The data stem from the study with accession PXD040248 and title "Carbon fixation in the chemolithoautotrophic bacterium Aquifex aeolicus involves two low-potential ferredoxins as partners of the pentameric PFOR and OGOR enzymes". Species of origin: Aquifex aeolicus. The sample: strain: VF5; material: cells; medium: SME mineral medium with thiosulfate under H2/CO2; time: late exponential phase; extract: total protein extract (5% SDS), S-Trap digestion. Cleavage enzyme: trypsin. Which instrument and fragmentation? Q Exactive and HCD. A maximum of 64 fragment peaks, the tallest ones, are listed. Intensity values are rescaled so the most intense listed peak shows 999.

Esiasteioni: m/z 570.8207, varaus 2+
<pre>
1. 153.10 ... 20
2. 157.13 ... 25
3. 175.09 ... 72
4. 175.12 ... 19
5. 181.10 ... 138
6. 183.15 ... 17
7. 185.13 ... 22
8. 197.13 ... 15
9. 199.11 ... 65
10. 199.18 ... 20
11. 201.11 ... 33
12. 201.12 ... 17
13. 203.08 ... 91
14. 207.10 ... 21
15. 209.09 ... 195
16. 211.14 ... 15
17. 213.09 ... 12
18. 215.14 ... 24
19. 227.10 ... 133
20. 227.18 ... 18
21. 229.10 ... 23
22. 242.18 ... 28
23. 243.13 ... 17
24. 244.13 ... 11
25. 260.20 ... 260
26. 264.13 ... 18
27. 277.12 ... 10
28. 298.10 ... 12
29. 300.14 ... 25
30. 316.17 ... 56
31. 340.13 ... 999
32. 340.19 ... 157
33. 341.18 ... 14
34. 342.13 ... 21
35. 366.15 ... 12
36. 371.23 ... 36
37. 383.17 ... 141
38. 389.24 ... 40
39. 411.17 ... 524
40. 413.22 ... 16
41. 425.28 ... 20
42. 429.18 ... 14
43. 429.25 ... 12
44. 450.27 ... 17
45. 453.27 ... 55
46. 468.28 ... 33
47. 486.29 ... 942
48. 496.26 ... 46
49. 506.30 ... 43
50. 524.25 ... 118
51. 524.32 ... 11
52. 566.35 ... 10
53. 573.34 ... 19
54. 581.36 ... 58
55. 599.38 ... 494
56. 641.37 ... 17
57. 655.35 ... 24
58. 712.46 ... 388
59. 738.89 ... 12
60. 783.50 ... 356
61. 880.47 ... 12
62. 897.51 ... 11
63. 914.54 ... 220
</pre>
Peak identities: 157.13 -> int AL-CO | 175.09 -> int MA-CO | 183.15 -> int LP-CO | 185.13 -> int AL | 199.11 -> a2 | 199.18 -> int LL-CO | 201.11 -> int PM-CO | 203.08 -> int MA | 209.09 -> b2-H2O | 211.14 -> int LP | 215.14 -> int EL-CO | 227.10 -> b2 | 227.18 -> int LL | 229.10 -> int PM | 242.18 -> y2-H2O | 243.13 -> int EL | 260.20 -> y2 | 300.14 -> int PMA | 316.17 -> int MAL | 340.13 -> b3-H2O | 340.19 -> int LPE | 371.23 -> y3-H2O | 389.24 -> y3 | 411.17 -> b4-H2O | 413.22 -> int PMAL | 429.18 -> b4 | 429.25 -> int MALL | 453.27 -> int LLPE | 468.28 -> y4-H2O | 486.29 -> y4 | 506.30 -> y9++ | 524.25 -> b5-H2O | 581.36 -> y5-H2O | 599.38 -> y5 | 655.35 -> b6 | 712.46 -> y6 | 783.50 -> y7 | 897.51 -> y8-NH3 | 914.54 -> y8
Best hit: EPMALLPELK (99%)
PTMs: none
Calculated monoisotopic mass: 1139.6260 Da
Precursor error: +0.7 ppm
Intensity explained: 90%
Cleavages seen: 8 of 9
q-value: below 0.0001
Species: Aquifex aeolicus
Neutral mass: 1139.627 Da
Stretches of unproven order: L9-K10